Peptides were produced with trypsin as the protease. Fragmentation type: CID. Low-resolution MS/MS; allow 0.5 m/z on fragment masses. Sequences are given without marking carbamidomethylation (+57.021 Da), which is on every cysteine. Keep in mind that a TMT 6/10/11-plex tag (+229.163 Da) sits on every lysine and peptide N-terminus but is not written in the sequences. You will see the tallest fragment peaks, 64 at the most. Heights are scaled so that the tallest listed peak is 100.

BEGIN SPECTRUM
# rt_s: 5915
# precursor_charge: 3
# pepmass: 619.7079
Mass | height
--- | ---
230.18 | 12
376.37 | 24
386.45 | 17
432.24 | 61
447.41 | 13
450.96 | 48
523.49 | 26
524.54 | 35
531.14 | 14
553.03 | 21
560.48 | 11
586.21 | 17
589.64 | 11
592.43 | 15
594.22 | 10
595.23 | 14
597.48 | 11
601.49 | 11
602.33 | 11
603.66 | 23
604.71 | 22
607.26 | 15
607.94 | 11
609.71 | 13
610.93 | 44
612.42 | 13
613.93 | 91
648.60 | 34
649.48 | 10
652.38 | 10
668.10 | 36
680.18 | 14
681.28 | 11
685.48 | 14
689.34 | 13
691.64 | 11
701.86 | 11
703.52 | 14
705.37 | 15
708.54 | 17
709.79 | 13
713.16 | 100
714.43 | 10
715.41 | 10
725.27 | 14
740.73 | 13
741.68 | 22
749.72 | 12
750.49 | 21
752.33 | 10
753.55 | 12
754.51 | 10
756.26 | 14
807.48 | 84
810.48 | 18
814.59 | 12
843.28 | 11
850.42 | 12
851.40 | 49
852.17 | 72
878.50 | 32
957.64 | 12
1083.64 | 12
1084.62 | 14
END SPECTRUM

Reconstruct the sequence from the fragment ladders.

Precursor (3+) at m/z 619.7079: neutral mass 1856.102 Da.

Here is the y series, read from the C-terminus and starting from water plus a proton (19.018):
y1 376.37: +357.35 = K(+229.16)
y2 523.49: +147.12 = F
y3 652.38: +128.89 = E
y4 753.55: +101.17 = T
y5 810.48: +56.93 = G
y6 957.64: +147.16 = F
Step from the last y ion to MH+: 899.47 = residues left unassigned

Combined: {899.47}FGTEFK. These steps give only the mass of each gap.

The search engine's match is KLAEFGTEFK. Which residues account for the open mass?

Gap 899.47 -> (tmt)-K(tmt)LAE (899.585)
The whole peptide comes to 1856.102 Da, against 1856.102 measured.

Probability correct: 99%
Assigned peaks:
ion	m/z
y1	376.37
b3++	386.45
b4++	450.96
y2	523.49
b5++	524.54
b6++	553.03
b7++	603.66
precursor-H2O+++	613.93
y3	652.38
b8++	668.10
b9++	741.68
y4	753.55
y5	810.48
y6	957.64